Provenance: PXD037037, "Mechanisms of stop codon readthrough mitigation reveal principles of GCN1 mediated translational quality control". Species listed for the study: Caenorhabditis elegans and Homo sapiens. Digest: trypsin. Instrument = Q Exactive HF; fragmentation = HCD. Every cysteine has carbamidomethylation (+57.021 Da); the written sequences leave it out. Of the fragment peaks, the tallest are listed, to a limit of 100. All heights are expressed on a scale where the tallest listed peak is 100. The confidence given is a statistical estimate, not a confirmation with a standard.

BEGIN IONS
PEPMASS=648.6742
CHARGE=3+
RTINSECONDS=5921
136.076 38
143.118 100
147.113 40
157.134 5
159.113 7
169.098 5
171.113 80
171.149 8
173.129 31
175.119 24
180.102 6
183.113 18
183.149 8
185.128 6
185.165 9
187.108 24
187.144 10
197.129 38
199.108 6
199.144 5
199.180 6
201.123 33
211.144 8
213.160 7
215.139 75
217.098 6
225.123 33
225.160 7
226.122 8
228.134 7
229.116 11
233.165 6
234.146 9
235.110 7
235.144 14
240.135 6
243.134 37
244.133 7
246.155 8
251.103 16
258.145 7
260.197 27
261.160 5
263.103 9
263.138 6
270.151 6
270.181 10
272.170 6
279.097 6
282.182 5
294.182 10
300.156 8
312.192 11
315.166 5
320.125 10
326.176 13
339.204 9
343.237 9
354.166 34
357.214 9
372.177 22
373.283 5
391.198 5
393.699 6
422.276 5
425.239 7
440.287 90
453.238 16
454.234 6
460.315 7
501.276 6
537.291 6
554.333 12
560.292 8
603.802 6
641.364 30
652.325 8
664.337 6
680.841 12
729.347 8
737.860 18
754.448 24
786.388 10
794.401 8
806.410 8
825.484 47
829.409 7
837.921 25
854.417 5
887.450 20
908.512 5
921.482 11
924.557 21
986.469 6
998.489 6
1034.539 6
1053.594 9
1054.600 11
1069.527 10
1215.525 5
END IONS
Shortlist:
1) AVVSINGPHAQCSYSLLK (confident)
Chemical formula: C85H138N24O26S
Intensity explained: 34%
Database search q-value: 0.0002
Order not shown by the fragments: A1-V2, Q11-S13
Assigned peaks:
- immonium Y, 136.076
- a2, 143.118
- y1, 147.113
- b2, 171.113
- y3++, 187.144
- y2, 260.197
- b3, 270.181
- y5++, 312.192
- int. SIN, 315.166
- b4-H2O, 339.204
- b4, 357.214
- y3, 373.283
- y4, 460.315
- y10++, 603.802
- b7, 641.364
- y11++, 652.325
- y12++, 680.841
- y13-NH3++, 729.347
- y13++, 737.860
- y14++, 794.401
- y15-NH3++, 829.409
- y15++, 837.921
- y16++, 887.450
- y8, 998.489
- y9, 1069.527